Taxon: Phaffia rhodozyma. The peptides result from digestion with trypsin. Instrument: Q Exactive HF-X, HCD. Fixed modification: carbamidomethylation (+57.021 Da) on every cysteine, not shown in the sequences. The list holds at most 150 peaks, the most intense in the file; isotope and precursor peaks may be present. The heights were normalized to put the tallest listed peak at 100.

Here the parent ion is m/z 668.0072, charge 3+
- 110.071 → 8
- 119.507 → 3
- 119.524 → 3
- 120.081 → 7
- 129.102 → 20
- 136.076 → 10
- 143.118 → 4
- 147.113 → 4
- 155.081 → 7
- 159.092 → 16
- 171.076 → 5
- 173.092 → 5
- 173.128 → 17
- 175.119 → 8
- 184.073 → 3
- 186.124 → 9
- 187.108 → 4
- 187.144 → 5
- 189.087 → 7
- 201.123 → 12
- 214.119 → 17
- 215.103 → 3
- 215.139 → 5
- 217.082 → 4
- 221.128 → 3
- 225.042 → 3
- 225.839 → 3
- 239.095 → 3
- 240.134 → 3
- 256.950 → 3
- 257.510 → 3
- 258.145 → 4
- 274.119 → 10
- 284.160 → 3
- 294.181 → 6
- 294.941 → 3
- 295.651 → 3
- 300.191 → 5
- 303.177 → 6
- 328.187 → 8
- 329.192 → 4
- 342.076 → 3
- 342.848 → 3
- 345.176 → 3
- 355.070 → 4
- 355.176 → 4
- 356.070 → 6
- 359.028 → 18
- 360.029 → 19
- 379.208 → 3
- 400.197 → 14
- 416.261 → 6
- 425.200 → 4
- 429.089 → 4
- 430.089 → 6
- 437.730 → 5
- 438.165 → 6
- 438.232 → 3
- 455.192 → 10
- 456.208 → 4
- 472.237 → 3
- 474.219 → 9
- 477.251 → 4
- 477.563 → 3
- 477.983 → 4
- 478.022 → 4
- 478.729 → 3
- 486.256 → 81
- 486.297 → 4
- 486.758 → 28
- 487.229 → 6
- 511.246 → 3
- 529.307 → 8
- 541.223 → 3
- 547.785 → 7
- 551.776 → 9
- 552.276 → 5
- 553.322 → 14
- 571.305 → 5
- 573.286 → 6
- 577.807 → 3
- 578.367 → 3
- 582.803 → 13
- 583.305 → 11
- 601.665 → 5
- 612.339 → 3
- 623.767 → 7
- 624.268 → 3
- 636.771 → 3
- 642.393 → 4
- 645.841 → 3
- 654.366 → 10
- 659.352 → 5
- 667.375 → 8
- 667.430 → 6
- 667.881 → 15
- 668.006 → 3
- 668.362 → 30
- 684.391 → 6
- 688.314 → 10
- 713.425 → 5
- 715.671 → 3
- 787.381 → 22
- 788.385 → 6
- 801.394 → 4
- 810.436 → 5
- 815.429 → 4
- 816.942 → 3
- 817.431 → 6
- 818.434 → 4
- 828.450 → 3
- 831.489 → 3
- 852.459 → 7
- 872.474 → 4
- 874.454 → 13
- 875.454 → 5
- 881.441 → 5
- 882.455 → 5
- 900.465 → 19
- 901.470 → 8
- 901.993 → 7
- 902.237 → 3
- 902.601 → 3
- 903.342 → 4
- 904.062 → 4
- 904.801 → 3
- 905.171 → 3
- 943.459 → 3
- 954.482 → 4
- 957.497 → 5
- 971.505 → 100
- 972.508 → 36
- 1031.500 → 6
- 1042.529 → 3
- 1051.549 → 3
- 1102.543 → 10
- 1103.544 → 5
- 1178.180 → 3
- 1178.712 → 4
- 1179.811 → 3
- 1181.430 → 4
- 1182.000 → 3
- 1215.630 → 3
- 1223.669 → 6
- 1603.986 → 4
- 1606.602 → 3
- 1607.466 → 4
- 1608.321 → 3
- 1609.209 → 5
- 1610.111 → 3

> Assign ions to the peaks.
175.12 y1 | 303.18 y2 | 416.26 y3 | 553.32 y4 | 654.37 y5 | 817.43 y6 | 874.45 y7 | 437.73 y7²⁺ | 971.51 y8 | 486.26 y8²⁺ | 1102.54 y9 | 551.78 y9²⁺ | 1215.63 y10 | 217.08 b2 | 345.18 b3 | 173.09 b3²⁺ | 474.22 b4 | 573.29 b5 | 688.31 b6 | 787.38 b7 | 900.47 b8 | 1031.50 b9 | 954.48 y8-NH3 | 477.25 y8-H2O²⁺ | 456.21 b4-H2O | 189.09 a2 | 872.47 a8 | 668.01 p³⁺ | 155.08 internal PG | 187.11 internal VD-CO | 215.10 internal VD | 240.13 internal EK-H2O | 258.15 internal EK | 328.19 internal DVL | 379.21 internal HLQ | 472.24 internal KEVD | 110.07 immonium H | 136.08 immonium Y | 438.23 y7²⁺ isotope | 486.76 y8²⁺ isotope | 552.28 y9²⁺ isotope | 788.39 b7 isotope | 818.43 y6 isotope | 875.45 y7 isotope | 901.47 b8 isotope | 972.51 y8 isotope | 1103.54 y9 isotope

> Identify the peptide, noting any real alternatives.
SEKEVDVLMPGYTHLQR
Assignment confidence: near certain, 99%
Likely also present: SIVASHGKPGAGLDALSLPGR/3 at m/z 668.37, with 201.12 b2 | 300.19 b3 | 329.19 y3 | 529.31 y5 | 642.39 y6 | 713.43 y7 | 1223.67 y13